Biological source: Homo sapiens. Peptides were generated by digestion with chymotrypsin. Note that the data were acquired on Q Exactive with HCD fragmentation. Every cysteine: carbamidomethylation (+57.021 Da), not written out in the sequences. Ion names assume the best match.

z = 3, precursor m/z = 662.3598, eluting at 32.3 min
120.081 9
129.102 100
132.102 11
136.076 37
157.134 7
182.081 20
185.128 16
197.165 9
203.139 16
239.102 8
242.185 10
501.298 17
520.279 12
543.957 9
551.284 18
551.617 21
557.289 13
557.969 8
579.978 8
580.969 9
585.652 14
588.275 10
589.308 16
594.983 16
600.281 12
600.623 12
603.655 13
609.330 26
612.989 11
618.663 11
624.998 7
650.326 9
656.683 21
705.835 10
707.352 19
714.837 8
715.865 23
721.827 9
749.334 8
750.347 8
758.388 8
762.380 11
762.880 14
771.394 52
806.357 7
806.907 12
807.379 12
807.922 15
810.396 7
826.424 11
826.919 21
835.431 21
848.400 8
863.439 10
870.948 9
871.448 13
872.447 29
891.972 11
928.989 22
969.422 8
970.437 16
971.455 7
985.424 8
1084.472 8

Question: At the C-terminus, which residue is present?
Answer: L/I, leucine or isoleucine.

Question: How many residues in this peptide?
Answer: 17 residues long.

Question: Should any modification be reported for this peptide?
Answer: Negative.

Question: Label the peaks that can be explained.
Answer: 132.102 (y1), 203.139 (y2), 758.388 (y13^2), 807.922 (y14^2), 872.447 (y15^2), 928.989 (y16^2), 242.185 (b2), 650.326 (b11^2), 707.352 (b12^2), 771.394 (b13^2), 835.431 (b14^2), 891.972 (b15^2), 185.128 (y2-H2O), 863.439 (y15-H2O^2), 762.880 (b13-NH3^2), 826.424 (b14-H2O^2), 826.919 (b14-NH3^2), 656.683 (p-NH3^3)

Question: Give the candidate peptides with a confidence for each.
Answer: KLEVQATDREENKQIAL
Conf.: high
Also possible: none

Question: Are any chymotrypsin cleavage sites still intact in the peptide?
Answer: 1, C-terminal to L2.